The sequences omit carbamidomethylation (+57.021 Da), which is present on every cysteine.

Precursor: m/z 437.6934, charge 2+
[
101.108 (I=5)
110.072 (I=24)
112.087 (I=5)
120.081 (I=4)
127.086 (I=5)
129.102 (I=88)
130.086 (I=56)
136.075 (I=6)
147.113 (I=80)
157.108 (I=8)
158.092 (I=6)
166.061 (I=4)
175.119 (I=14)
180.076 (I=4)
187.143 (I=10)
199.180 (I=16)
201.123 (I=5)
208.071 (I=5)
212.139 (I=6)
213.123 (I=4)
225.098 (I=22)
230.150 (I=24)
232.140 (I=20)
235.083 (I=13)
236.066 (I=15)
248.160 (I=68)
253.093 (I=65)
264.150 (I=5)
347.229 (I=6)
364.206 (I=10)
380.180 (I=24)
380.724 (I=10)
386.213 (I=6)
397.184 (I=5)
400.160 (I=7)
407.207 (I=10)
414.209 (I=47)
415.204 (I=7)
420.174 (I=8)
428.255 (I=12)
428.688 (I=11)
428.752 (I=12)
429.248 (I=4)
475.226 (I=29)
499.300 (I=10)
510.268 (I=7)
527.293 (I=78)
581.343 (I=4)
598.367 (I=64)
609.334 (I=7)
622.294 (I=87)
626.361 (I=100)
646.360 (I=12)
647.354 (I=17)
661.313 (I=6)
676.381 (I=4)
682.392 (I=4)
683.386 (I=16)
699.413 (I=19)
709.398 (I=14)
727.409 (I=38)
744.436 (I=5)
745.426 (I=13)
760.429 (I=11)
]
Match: DHFNEGR (0.99)
PTMs: none | Monoisotopic mass: 873.3729 Da | Matched intensity: 26% | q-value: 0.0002 | From protein: Phospholipid-transporting ATPase ABCA3 (Abca3, Q8R420) | Taxon: Mus musculus
Fragment annotation: 110.072: H immonium | 112.087: R-NH3 immonium | 120.081: F immonium | 157.108: y1-H2O | 158.092: y1-NH3 | 175.119: y1 | 225.098: a2 | 232.140: y2 | 235.083: b2-H2O | 253.093: b2 | 380.180: y6²⁺ | 400.160: b3 | 428.688: prec-H2O²⁺ | 475.226: y4 | 622.294: y5

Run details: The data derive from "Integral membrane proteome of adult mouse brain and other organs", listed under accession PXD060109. Source organism: Mus musculus. The sample: genotype: wild type; material: lung; extract: integral membrane fraction (carbonate-extracted); time: adult. The proteins underwent trypsin digestion.